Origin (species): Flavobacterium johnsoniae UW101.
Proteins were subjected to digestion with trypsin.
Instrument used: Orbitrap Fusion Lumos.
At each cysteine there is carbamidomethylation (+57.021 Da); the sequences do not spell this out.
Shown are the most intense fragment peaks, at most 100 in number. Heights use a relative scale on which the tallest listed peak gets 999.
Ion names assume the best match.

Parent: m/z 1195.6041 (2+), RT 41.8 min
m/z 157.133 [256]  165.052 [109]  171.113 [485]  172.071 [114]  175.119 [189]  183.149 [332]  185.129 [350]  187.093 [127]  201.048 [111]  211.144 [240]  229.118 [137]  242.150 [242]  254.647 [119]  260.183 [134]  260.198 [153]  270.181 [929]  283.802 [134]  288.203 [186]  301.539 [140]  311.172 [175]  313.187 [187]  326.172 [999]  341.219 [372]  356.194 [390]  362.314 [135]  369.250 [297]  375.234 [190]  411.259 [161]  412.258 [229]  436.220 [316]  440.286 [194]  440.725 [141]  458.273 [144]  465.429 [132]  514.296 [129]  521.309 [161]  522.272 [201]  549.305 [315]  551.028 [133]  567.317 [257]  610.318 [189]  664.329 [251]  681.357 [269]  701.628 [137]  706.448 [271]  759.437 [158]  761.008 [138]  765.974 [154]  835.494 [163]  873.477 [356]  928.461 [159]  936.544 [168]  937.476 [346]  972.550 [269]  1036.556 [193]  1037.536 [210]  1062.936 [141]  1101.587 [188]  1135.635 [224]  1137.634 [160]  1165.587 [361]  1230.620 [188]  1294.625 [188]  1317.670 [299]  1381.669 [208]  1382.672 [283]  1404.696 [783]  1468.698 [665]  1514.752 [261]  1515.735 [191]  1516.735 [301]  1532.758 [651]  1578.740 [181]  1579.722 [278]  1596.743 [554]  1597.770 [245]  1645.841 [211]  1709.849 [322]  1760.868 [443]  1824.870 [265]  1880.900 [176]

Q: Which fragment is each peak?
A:
- y1, 175.119
- y2, 288.203
- y3, 375.234
- y4, 522.272
- y8, 937.476
- y9, 1036.556
- y10, 1165.587
- y11, 1294.625
- y12, 1381.669
- y13, 1468.698
- y14, 1596.743
- y15, 1709.849
- y16, 1824.870
- b2, 185.129
- b3, 242.150
- b4, 356.194
- b7, 681.357
- y4-CH4SO, 458.273
- y7-CH4SO, 759.437
- y8-CH4SO, 873.477
- y9-CH4SO, 972.550
- y10-CH4SO, 1101.587
- y12-CH4SO, 1317.670
- y13-CH4SO, 1404.696
- y14-CH4SO, 1532.758
- y14-H2O, 1578.740
- y14-NH3, 1579.722
- y15-CH4SO, 1645.841
- y16-CH4SO, 1760.868
- b5-NH3, 436.220
- b6-NH3, 549.305
- b7-NH3, 664.329
- a2, 157.133
- int(PID), 326.172
- int(PIDIQ), 567.317
- y12 isotope, 1382.672

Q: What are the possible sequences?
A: ALGNPIDIQSSEEVNTTVM[Oxidation]SLR
Confidence: very likely, 90%

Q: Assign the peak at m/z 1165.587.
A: The peak at m/z 1165.587 is the ion y10, which here means the last 10 residues (EVNTTVMSLR), charge 1+.

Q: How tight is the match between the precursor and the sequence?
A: The calculated m/z is 1195.5970, so the error is +5.9 ppm.

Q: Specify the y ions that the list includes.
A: y1, y2, y3, y4, y8, y9, y10, y11, y12, y13, y14, y15 and y16.